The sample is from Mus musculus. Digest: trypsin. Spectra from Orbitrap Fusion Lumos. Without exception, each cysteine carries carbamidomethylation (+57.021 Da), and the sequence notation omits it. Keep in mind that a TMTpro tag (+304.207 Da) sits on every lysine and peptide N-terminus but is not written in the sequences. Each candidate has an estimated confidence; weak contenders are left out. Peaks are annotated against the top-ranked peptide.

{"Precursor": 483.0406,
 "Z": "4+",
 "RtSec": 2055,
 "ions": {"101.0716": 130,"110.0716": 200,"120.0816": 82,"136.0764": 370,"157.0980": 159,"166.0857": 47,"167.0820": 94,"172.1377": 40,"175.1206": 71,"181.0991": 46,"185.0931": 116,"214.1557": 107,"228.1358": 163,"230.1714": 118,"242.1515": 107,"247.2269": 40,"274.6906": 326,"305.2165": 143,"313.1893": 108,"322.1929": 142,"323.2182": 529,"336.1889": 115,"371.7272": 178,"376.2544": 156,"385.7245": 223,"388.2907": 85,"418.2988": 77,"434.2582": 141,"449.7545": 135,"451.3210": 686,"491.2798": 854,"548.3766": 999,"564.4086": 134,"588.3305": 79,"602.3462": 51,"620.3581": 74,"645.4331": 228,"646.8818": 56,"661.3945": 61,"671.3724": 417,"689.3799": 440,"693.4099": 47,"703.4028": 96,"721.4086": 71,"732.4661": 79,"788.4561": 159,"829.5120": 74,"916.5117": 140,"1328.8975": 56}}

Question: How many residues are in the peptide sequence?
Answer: A total of 13 residues.

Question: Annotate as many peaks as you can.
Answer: 451.3210 [y1]; 548.3766 [y2]; 274.6906 [y2++]; 645.4331 [y3]; 323.2182 [y3++]; 732.4661 [y4]; 829.5120 [y5]; 376.2544 [b1]; 491.2798 [b2]; 588.3305 [b3]; 689.3799 [b4]; 788.4561 [b5]; 916.5117 [b6]; 671.3724 [b4-H2O]; 157.0980 [internal PS-CO]; 167.0820 [internal PS-H2O]; 185.0931 [internal PS]; 214.1557 [internal QL-CO]; 228.1358 [internal VQ]; 242.1515 [internal QL]; 313.1893 [internal QLA]; 101.0716 [imm(Q)]; 305.2165 [whole tag]

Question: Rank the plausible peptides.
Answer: ADPTVQLAPSPPK
Conf.: secure, 99%

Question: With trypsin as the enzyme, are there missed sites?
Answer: The peptide contains none.

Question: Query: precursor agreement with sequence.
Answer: With a calculated m/z of 483.0380, the error comes to +5.4 ppm.

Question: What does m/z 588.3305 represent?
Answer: Ion b3 is the peak at m/z 588.3305: the first 3 residues (ADP), charge 1+.

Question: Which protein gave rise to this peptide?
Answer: Protein piccolo (Pclo, Q9QYX7), residues 3536 to 3548.